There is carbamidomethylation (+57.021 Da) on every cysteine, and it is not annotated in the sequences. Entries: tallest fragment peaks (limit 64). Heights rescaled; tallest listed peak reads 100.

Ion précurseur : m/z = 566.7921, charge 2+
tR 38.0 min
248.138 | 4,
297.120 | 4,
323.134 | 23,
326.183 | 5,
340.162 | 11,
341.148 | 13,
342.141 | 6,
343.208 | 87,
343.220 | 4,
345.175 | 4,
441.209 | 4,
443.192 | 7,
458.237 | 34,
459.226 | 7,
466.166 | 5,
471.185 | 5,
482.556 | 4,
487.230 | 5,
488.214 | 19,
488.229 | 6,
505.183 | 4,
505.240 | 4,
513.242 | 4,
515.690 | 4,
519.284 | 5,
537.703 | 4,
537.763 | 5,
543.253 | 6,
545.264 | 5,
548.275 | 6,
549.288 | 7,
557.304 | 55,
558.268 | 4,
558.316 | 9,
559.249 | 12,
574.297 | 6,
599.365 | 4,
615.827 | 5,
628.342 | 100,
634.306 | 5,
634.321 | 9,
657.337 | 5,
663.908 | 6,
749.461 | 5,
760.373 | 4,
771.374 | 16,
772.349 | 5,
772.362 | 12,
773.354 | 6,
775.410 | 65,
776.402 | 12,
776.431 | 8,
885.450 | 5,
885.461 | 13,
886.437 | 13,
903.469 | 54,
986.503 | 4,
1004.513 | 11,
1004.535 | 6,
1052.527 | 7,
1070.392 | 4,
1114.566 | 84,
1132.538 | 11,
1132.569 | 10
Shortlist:
#1 QTQFAVDPAR [99%]
Mods: none
Calculated monoisotopic mass: 1131.5673 Da
Intensity explained: 61%
Bonds covered: 7 of 9
Termini: one end was not made by the enzyme
Order taken from the database: P8-R10
Marked peaks:
343.208 y3
458.237 y4
557.304 y5
628.342 y6
775.410 y7
903.469 y8
1004.513 y9
505.240 b4
326.183 y3-NH3
441.209 y4-NH3
885.461 y8-H2O
886.437 y8-NH3
986.503 y9-H2O
340.162 b3-H2O
341.148 b3-NH3
487.230 b4-H2O
488.214 b4-NH3
559.249 b5-NH3
657.337 b6-H2O
772.362 b7-H2O
773.354 b7-NH3
1132.569 precursor

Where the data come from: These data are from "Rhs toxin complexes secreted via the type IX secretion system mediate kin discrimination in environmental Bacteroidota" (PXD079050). Species of origin: Chryseobacterium nematophagum. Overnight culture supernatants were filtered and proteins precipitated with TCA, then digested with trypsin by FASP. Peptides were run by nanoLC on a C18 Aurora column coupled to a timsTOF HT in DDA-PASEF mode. Sample details: material: culture supernatant (secreted proteins); time: overnight culture; extract: TCA precipitation. Proteins were proteolysed with trypsin. Source instrument: timsTOF HT.